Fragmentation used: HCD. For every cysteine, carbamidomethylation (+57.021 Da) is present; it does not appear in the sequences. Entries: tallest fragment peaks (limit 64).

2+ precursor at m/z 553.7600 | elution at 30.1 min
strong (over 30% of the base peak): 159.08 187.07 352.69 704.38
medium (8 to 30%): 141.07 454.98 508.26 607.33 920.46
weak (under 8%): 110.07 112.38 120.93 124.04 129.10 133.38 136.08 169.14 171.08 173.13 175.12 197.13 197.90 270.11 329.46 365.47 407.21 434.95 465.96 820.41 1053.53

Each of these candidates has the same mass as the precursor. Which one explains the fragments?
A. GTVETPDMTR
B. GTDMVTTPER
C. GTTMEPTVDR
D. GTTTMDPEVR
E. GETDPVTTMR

E
Per candidate, the matched b and y ions number 3 for A, 2 for B, 2 for C, 2 for D and 8 for E.

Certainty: 0.90
Ions assigned: a2 at 159.08, internal PV-CO at 169.14, y1 at 175.12, b2 at 187.07, internal PV at 197.13, b3-H2O at 270.11, y6++ at 352.69, y3 at 407.21, y4 at 508.26, y5 at 607.33, y6 at 704.38, y8 at 920.46